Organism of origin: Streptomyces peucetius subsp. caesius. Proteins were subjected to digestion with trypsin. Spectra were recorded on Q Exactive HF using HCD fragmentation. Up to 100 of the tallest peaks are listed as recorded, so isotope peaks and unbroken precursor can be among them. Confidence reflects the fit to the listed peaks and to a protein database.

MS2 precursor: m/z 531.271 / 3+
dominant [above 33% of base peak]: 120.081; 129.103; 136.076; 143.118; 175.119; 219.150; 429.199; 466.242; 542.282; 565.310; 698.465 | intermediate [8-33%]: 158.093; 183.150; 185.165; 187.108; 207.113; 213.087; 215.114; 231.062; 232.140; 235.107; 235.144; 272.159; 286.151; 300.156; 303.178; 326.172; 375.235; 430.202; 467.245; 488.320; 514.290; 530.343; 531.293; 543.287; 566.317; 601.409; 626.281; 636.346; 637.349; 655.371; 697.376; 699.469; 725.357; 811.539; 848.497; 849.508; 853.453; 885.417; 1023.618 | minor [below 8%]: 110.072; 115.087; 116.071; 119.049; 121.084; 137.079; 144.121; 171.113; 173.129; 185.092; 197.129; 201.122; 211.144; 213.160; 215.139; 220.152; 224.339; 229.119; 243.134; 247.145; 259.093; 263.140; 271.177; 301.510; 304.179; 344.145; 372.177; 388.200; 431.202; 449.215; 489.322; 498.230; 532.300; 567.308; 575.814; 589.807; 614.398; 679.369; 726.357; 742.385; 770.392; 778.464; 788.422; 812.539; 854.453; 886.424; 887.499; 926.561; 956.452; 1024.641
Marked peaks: imm. Y = 136.076 | imm. Y M+1 = 137.079 | a1 = 143.118 | a1 M+1 = 144.121 | y1-NH3 = 158.093 | b1 = 171.113 | y1 = 175.119 | LD-CO internal = 201.122 | YA-CO internal = 207.113 | y2-NH3 = 215.114 | EI-CO internal = 215.139 | LD internal = 229.119 | DD internal = 231.062 | y2 = 232.140 | YA internal = 235.107 | VY-CO internal = 235.144 | EI internal = 243.134 | EE internal = 259.093 | VY internal = 263.140 | a2 = 272.159 | y3-NH3 = 286.151 | b2 = 300.156 | y3 = 303.178 | y3 M+1 = 304.179 | LDD internal = 344.145 | EEI internal = 372.177 | b3 = 429.199 | b3 M+1 = 430.202 | b3 M+2 = 431.202 | y4-NH3 = 449.215 | y4 = 466.242 | y4 M+1 = 467.245 | a4 = 514.290 | b4 = 542.282 | b4 M+1 = 543.287 | y5 = 565.310 | y5 M+1 = 566.317 | y6 = 636.346 | y6 M+1 = 637.349 | b5 = 655.371 | b6 = 770.392 | b7 = 885.417 | b7 M+1 = 886.424 | b8 = 956.452
Match: (cam)-IEEILDDAAVYAGR
Match probability: 90%
PTMs: carbamidomethylation on the N-terminus | Chemical formula: C69H110N18O25 | Theoretical neutral mass: 1590.7890 Da | Intensity explained: 55% | Cleavages seen: 13 of 13 | Protein match: Enolase (eno, A0ABY6I711) | Location: 407-420 | Organism: Streptomyces peucetius